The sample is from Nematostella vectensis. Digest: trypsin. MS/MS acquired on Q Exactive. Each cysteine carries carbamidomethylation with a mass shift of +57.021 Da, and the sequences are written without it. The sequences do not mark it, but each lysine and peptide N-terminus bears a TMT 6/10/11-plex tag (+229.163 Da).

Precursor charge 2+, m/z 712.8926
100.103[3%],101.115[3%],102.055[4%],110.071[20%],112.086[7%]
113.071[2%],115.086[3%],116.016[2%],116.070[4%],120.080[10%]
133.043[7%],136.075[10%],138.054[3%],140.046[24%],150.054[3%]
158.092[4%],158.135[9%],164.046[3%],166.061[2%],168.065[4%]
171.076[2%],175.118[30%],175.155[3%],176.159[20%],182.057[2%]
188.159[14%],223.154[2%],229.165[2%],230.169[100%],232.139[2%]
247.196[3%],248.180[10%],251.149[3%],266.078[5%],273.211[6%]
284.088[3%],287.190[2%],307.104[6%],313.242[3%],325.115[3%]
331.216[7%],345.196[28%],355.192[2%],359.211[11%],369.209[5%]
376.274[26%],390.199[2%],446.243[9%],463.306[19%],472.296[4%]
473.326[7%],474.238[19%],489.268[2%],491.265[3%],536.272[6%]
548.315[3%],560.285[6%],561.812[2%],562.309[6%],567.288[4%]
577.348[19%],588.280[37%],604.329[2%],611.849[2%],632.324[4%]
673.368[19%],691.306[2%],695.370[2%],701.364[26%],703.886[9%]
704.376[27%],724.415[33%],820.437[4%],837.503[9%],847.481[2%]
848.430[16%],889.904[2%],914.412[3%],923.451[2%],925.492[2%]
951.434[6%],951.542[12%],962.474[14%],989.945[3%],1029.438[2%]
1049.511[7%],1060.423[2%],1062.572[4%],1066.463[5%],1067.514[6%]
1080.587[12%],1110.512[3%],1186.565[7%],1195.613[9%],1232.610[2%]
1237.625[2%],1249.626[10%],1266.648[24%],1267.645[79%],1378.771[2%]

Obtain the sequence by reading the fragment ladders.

Precursor m/z 712.8926 at 2+ works out to 1423.771 Da neutral mass.

y ladder as read from the C-terminus, with water plus a proton (19.018) as the base:
y1 376.274: +357.256 = K(+229.16)
y2 463.306: +87.032 = S
y3 577.348: +114.042 = N
y4 724.415: +147.067 = F
y5 837.503: +113.088 = L/I
y6 951.542: +114.039 = N
y7 1080.587: +129.045 = E
Final y -> MH+: 344.19 = D with the terminal +229.16

b ladder (N-terminus first), start = proton (1.007):
b1 345.196: +344.189 = D with the terminal +229.16
b2 474.238: +129.042 = E
b3 588.280: +114.042 = N
b4 701.364: +113.084 = L/I
b5 848.430: +147.066 = F
b6 962.474: +114.044 = N
b7 1049.511: +87.037 = S
Remaining mass between the last b ion and MH+ - H2O: 357.26 = K(+229.16)

Spectrum assigned to DENIFNSK (calc. 1423.771 Da). Note that the steps do not separate L from I.

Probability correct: 99%
Identified fragments:
102.055  immonium E
120.080  immonium F
230.169  whole tag
345.196  b(1)
376.274  y(1)
446.243  a(2)
463.306  y(2)
474.238  b(2)
560.285  a(3)
577.348  y(3)
588.280  b(3)
673.368  a(4)
701.364  b(4)
703.886  precursor-18(2+)
704.376  precursor-17(2+)
724.415  y(4)
820.437  a(5)
837.503  y(5)
848.430  b(5)
951.542  y(6)
962.474  b(6)
1049.511  b(7)
1062.572  y(7)-18
1080.587  y(7)